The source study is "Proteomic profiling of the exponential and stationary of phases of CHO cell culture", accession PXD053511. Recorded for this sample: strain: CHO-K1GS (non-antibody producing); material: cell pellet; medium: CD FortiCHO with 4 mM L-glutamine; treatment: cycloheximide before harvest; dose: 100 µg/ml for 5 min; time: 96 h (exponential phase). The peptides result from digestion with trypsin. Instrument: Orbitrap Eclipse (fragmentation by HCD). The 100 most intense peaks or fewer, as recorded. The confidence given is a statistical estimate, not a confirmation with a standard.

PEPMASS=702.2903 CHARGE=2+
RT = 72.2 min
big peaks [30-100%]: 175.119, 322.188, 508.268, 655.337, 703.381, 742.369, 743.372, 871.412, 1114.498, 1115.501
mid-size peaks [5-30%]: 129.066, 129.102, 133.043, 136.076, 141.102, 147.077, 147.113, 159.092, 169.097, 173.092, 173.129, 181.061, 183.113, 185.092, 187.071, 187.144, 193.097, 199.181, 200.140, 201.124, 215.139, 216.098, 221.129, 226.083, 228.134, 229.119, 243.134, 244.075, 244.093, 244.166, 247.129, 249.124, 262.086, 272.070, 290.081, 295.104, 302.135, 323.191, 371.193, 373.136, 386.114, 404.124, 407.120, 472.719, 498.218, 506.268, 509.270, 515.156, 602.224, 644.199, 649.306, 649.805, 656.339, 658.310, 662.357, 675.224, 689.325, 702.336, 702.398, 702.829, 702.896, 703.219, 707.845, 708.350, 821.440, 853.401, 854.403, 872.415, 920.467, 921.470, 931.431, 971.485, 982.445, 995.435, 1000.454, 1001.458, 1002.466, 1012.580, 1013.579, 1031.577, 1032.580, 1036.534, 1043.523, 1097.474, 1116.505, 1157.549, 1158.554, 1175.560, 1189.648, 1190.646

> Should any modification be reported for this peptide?
Yes - carbamidomethylation on C2.

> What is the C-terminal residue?
That is arginine (R).

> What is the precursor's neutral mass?
In daltons, 1402.566, from (m/z − 1.00728) × 2.

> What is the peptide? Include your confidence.
1) EC[+57.0215]NEESFWFR (prob. 0.99)

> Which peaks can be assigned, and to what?
175.12 y1
322.19 y2
508.27 y3
655.34 y4
742.37 y5
871.41 y6
1000.45 y7
1114.50 y8
290.08 b2
404.12 b3
853.40 y6-H2O
982.45 y7-H2O
1097.47 y8-NH3
272.07 b2-H2O
386.11 b3-H2O
515.16 b4-H2O
644.20 b5-H2O
262.09 a2
216.10 internal NE-CO
226.08 internal NE-H2O
244.09 internal NE
373.14 internal NEE
133.04 Imm-C(cam)
159.09 Imm-W
323.19 y2 isotope
509.27 y3 isotope
656.34 y4 isotope
743.37 y5 isotope
854.40 y6-H2O isotope
872.42 y6 isotope
1001.46 y7 isotope
1002.47 y7 2nd isotope
1115.50 y8 isotope
1116.51 y8 2nd isotope

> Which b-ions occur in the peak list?
b2 and b3.

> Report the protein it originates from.
OCIA domain-containing protein 1 (Ociad1, G3IEB4), residues 37 to 46.